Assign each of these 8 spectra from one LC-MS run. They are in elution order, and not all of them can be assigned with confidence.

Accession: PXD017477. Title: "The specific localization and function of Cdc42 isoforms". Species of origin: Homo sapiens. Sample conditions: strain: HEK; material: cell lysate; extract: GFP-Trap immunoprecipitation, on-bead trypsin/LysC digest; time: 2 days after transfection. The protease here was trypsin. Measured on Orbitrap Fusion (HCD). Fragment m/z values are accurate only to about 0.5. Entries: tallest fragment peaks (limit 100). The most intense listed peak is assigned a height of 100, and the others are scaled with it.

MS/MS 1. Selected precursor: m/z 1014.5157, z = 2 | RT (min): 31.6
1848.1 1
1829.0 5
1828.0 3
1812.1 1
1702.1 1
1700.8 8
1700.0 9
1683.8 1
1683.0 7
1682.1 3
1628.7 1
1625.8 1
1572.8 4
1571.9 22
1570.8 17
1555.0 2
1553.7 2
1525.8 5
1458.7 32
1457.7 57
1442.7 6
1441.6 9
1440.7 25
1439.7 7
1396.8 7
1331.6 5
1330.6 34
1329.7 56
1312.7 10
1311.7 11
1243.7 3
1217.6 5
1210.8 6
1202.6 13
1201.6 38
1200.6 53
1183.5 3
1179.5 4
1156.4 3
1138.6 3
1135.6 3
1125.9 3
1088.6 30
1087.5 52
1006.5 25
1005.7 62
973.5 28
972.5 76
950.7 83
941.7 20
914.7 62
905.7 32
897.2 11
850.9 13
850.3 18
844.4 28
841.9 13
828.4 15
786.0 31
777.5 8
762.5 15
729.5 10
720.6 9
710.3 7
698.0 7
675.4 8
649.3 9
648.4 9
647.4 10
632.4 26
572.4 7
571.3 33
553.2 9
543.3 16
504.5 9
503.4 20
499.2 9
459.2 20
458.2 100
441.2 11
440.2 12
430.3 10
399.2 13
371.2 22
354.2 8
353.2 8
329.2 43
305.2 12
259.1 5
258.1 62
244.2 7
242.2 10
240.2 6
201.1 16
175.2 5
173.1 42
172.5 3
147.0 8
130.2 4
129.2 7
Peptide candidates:
1. SIQEIQELDKDD[-18.0106]ESLRK (65%)
2. SIQEIQELDKD[-18.0106]DESLRK (25%)
The peaks do not settle the modification site.
Protein's organism: Homo sapiens
Precursor neutral mass: 2027.017 Da
What each peak is, taking the likeliest candidate: [(458.2, "b4"), (972.5, "y8"), (1005.7, "p-H2O++"), (914.7, "y15++"), (1457.7, "y12"), (1329.7, "y11"), (1200.6, "y10"), (1087.5, "y9"), (329.2, "b3"), (173.1, "a2"), (1201.6, "y10 iso1"), (1330.6, "y11 iso1"), (571.3, "b5"), (1458.7, "y12 iso1"), (786.0, "y13++"), (1088.6, "y9 iso1"), (844.4, "y7"), (973.5, "y8 iso1"), (632.4, "y5"), (1440.7, "y12-NH3"), (459.2, "b4 iso1"), (503.4, "y4"), (941.7, "b16++ or b8"), (850.3, "y14++"), (1570.8, "y13"), (201.1, "b2"), (543.3, "a5"), (828.4, "b7"), (399.2, "y3-NH3"), (440.2, "b4-H2O"), (1311.7, "y11-H2O"), (430.3, "a4"), (729.5, "y6 or y12++"), (553.2, "b5-H2O"), (720.6, "y12-H2O++"), (1441.6, "y12-NH3 iso1"), (1700.0, "y14"), (504.5, "y4 iso1"), (1700.8, "y14 iso1"), (147.0, "y1"), (129.2, "y1-H2O"), (1439.7, "y12-H2O"), (1396.8, "b12"), (572.4, "b5 iso1"), (1525.8, "b13"), (1828.0, "y15"), (1553.7, "y13-NH3")]

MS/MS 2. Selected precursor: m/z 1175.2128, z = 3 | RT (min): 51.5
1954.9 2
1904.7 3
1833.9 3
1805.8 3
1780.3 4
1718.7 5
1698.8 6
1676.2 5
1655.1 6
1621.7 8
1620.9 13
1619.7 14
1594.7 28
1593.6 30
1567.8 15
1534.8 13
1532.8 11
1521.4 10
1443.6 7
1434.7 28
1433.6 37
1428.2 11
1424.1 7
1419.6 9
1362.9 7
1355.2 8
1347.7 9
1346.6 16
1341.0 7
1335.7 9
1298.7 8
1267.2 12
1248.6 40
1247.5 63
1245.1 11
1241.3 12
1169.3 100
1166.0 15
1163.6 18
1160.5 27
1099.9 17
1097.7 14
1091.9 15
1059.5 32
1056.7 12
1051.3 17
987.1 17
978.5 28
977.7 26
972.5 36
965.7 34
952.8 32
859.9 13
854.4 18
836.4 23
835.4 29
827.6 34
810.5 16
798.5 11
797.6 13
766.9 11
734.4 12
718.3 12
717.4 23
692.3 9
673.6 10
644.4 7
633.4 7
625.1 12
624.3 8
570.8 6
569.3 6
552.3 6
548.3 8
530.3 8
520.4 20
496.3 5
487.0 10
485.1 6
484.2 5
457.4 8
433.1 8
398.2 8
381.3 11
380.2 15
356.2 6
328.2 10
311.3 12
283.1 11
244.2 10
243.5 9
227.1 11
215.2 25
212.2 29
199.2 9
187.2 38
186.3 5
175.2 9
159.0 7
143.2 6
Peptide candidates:
1. TLLEGEESRMSGECAPN[+0.9840]VSVSVSTSHTTISGGGSR (85%)
Protein's organism: Homo sapiens
Precursor neutral mass: 3522.617 Da
What each peak is: [(1169.3, "p-H2O+++"), (1247.5, "y13"), (1248.6, "y13 iso1"), (187.2, "a2"), (1433.6, "y15"), (972.5, "y10"), (965.7, "y20++"), (1059.5, "y11"), (952.8, "b18++"), (1593.6, "b15"), (835.4, "y9"), (1434.7, "y15 iso1"), (1594.7, "b15 iso1"), (1160.5, "y12"), (215.2, "b2"), (717.4, "y8-NH3 or y15++"), (520.4, "y6"), (1346.6, "y14"), (810.5, "y17++"), (1619.7, "y17"), (859.9, "y18++"), (1620.9, "y17 iso1"), (797.6, "b15++"), (734.4, "y8"), (766.9, "y16++"), (1532.8, "y16"), (328.2, "b3"), (1347.7, "y14 iso1"), (1419.6, "b13"), (175.2, "y1"), (624.3, "y13++"), (530.3, "y11++"), (433.1, "y5"), (633.4, "y7"), (644.4, "y20+++"), (1655.1, "y33++"), (1718.7, "y18"), (496.3, "b5-H2O"), (1805.8, "b17"), (1833.9, "y19")]

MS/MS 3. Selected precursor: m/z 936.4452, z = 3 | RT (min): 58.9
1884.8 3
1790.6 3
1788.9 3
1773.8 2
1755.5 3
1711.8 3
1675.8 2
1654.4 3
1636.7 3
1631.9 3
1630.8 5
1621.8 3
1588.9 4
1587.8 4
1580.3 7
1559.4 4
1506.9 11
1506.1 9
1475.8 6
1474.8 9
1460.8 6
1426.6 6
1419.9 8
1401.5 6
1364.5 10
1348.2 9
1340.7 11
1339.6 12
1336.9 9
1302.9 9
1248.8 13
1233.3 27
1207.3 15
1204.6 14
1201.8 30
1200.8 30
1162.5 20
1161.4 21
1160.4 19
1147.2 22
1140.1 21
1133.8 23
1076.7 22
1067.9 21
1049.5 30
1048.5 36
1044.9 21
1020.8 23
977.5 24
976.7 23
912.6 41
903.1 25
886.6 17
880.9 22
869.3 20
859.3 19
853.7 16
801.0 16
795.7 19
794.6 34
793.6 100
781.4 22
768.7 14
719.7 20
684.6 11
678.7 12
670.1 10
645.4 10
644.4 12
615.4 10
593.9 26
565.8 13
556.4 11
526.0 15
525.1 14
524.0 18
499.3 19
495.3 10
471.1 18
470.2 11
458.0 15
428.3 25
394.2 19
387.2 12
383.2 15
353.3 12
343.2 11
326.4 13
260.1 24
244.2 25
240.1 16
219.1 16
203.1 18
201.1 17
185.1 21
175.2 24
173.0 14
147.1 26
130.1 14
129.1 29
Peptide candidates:
1. SDGFPTYHLACVVDDHHMGISHVLR at M+1 (90%)
Protein's organism: Homo sapiens
Precursor neutral mass: 2806.314 Da (M+1 peak)
What each peak is: [(912.6, "y8"), (1200.8, "y21++"), (593.9, "y10++"), (175.2, "y1"), (260.1, "b3"), (781.4, "y7"), (185.1, "b2-H2O"), (859.3, "y15++"), (203.1, "b2"), (801.0, "y21+++"), (387.2, "y3"), (1302.9, "y23++"), (1884.8, "y17-NH3"), (1788.9, "y16")]

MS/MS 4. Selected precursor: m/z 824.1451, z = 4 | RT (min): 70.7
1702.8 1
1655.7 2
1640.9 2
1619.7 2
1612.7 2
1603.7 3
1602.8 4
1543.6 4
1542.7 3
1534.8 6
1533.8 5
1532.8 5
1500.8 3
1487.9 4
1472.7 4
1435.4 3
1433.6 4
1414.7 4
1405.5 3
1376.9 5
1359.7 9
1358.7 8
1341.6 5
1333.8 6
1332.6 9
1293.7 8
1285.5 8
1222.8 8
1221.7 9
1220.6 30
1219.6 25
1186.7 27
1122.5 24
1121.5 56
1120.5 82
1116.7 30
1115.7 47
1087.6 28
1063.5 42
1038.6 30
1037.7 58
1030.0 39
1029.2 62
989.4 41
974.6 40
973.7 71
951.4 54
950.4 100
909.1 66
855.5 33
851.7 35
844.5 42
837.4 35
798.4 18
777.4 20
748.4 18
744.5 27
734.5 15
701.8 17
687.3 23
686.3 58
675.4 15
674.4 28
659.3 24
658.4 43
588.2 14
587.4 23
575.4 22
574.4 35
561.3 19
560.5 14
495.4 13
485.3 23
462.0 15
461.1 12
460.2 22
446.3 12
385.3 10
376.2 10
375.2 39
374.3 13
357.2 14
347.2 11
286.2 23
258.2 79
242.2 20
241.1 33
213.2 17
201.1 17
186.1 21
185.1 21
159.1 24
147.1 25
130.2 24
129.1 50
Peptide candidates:
1. SDYDREALLGVQEDVDEYVKLGHEEQQK at M+1 (90%)
Calculated monoisotopic mass: 3291.5531 Da
Protein's organism: Homo sapiens
Precursor neutral mass: 3292.551 Da (M+1 peak)
What each peak is: [(950.4, "b8"), (1120.5, "b10"), (258.2, "y2-NH3"), (973.7, "y16++"), (909.1, "y15++"), (1037.7, "y17++"), (1121.5, "b10 iso1"), (951.4, "b8 iso1"), (129.1, "y1-H2O"), (1115.7, "y19++"), (1063.5, "b9"), (851.7, "y14++"), (837.4, "b7"), (855.5, "y7"), (674.4, "b12++"), (744.5, "y12++"), (1219.6, "b11 or b21++"), (147.1, "y1"), (185.1, "b2-H2O"), (798.4, "y6"), (1358.7, "y11"), (1602.8, "y13"), (1487.9, "y12"), (1603.7, "y13 iso1"), (1500.8, "b26-H2O++")]

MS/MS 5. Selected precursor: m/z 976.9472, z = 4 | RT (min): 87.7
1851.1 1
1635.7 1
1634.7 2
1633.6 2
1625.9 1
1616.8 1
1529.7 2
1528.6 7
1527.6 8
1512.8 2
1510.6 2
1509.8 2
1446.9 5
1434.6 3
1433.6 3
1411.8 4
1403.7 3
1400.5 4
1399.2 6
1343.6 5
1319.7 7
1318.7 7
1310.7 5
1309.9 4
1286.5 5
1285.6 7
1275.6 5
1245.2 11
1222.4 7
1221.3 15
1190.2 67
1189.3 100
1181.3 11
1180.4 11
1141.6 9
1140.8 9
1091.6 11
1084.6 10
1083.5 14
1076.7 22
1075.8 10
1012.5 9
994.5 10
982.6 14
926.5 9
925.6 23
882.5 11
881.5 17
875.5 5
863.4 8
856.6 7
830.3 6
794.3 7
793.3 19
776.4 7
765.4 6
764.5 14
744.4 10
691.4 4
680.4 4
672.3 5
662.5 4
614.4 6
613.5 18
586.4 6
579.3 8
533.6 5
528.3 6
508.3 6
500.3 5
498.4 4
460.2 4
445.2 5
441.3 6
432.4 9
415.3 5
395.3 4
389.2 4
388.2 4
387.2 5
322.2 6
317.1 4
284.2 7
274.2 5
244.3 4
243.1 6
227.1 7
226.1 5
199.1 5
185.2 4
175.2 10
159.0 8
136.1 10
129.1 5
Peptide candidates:
1. ALHGEATNSMASDNQPEGMISESLDN[+0.9840]LESMMPNKVR (55%)
2. ALHGEATNSMASDNQPEGMISESLDNLESMMPNKVR at M+1 (30%)
Protein's organism: Homo sapiens
Precursor neutral mass: 3903.760 Da
What each peak is, taking the likeliest candidate: [(1189.3, "y21++ or y33-H2O+++"), (1076.7, "y19++"), (613.5, "y5"), (881.5, "b9"), (982.6, "y17++"), (1083.5, "b11"), (764.5, "b15++"), (1091.6, "y9"), (882.5, "b9 iso1"), (744.4, "y6"), (175.2, "y1"), (1084.6, "b11 iso1"), (994.5, "b10-H2O"), (1140.8, "y20++"), (1012.5, "b10"), (432.4, "b9-H2O++"), (863.4, "b9-H2O"), (579.3, "b6"), (1527.6, "b15"), (1528.6, "b15 iso1"), (776.4, "b8-H2O"), (1285.6, "b13"), (441.3, "b9++"), (614.4, "y5 iso1"), (322.2, "b3"), (508.3, "b5"), (1310.7, "y23++"), (1286.5, "b13 iso1"), (875.5, "y7"), (274.2, "y2"), (498.4, "y4-H2O"), (662.5, "b7-H2O"), (1411.8, "y25++"), (680.4, "b7"), (185.2, "b2"), (1509.8, "b15-H2O"), (1616.8, "y14-H2O")]

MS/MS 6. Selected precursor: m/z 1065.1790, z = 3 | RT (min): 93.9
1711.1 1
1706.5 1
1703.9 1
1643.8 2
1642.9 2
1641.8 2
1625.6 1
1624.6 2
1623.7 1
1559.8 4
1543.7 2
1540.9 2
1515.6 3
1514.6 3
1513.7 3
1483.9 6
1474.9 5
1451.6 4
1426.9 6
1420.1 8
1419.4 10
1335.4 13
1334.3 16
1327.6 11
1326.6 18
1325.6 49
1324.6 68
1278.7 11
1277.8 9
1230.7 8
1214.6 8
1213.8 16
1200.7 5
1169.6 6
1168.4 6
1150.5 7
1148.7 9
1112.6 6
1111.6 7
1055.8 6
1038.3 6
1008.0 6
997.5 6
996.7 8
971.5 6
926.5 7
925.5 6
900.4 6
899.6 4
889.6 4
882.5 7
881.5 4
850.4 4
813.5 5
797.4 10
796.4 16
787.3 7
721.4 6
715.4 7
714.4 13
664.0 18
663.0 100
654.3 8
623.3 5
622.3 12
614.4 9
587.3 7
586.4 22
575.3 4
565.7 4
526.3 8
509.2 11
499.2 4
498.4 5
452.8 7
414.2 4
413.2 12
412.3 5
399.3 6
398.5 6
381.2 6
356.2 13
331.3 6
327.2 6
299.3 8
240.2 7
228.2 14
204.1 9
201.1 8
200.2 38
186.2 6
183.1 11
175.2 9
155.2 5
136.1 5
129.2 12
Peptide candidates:
1. NLQGLLQ[+0.9840]MAITAGSEEPDPPPEPMSEERR (60%)
2. NLQGLLQMAITAGSEEPDPPPEPMSEERR at M+1 (25%)
A deamidated peptide is hard to tell from a heavier isotope of the unmodified one.
Protein's organism: Homo sapiens
Precursor neutral mass: 3192.515 Da
What each peak is, taking the likeliest candidate: [(663.0, "y11++"), (1324.6, "y11"), (1325.6, "y11 iso1"), (200.2, "a2"), (1213.8, "y22++"), (228.2, "b2"), (356.2, "b3"), (413.2, "b4"), (622.3, "b6-NH3"), (509.2, "b5-NH3"), (1419.4, "y26++"), (614.4, "y10++"), (175.2, "y1"), (526.3, "b5"), (452.8, "y7++"), (926.5, "b18-H2O++"), (1483.9, "y27++"), (331.3, "y2"), (623.3, "b6-NH3 iso1"), (414.2, "b4 iso1"), (881.5, "b8-H2O"), (899.6, "b8")]

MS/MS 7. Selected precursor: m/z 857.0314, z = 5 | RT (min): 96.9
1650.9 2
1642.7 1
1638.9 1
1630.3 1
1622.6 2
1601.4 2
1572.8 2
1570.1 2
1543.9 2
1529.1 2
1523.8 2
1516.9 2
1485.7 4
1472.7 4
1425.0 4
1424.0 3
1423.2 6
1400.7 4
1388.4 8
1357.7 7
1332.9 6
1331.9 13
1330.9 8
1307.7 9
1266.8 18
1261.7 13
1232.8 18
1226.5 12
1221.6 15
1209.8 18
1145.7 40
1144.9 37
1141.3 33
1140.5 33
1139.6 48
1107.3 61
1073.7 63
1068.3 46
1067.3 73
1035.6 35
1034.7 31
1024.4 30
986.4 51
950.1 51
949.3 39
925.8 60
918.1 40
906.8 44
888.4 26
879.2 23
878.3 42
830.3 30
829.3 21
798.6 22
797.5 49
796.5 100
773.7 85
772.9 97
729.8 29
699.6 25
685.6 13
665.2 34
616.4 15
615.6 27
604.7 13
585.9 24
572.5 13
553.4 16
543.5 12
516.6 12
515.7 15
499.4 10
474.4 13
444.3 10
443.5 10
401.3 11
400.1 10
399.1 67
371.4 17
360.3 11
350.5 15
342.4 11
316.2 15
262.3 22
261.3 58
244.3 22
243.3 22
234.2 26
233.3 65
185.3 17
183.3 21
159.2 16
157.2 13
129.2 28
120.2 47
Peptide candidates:
1. LFVGGLNFNTDEQALEDHFSSFGPISEVVVVKDRETQR at M+1 (80%)
Precursor neutral mass: 4280.121 Da (M+1 peak)
What each peak is: [(772.9, "y13++"), (1067.3, "y19++"), (233.3, "a2"), (925.8, "y24+++"), (261.3, "b2"), (120.2, "Imm-F"), (906.8, "y16++"), (878.3, "y15++"), (949.3, "y25+++"), (1144.9, "y30+++"), (665.2, "y11++"), (615.6, "y10++"), (1266.8, "y22++"), (157.2, "y1-H2O"), (474.4, "b5"), (360.3, "b3"), (342.4, "b3-H2O or b7-H2O++"), (1307.7, "b12 or y35+++"), (1423.2, "y25++")]

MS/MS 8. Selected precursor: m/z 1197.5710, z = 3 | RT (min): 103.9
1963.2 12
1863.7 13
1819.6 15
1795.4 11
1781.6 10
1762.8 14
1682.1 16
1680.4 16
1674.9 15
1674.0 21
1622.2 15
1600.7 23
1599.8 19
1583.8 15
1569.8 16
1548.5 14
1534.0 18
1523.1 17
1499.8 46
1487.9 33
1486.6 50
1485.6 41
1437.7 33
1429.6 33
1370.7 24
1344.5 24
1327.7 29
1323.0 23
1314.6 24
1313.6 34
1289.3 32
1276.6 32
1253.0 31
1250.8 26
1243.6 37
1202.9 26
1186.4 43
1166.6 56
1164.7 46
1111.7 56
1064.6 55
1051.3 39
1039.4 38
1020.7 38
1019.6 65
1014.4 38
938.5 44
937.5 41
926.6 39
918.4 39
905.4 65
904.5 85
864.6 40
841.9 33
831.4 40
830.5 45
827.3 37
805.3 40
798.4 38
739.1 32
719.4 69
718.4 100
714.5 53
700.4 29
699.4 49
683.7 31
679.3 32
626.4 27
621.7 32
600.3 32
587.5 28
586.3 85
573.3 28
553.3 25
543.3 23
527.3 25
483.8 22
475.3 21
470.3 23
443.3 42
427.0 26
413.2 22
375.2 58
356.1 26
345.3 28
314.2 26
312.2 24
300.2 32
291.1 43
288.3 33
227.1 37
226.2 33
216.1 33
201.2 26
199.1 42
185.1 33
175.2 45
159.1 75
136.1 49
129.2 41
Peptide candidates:
1. WFEHVQETKPTIMVTYNGDFFDWPFVEAR at M+1 (98%)
Calculated monoisotopic mass: 3588.6813 Da
Protein's organism: Homo sapiens
Precursor neutral mass: 3589.691 Da (M+1 peak)
What each peak is: [(718.4, "y6"), (904.5, "y7"), (159.1, "Imm-W"), (1019.6, "y8"), (375.2, "y3"), (1166.6, "y9"), (699.4, "b5"), (136.1, "Imm-Y"), (175.2, "y1"), (938.5, "b7-H2O"), (1485.6, "y12 or b24++"), (1020.7, "y8 iso1"), (1313.6, "y10"), (600.3, "b4"), (1202.9, "y20++"), (1314.6, "y10 iso1"), (1599.8, "y13"), (1762.8, "y14")]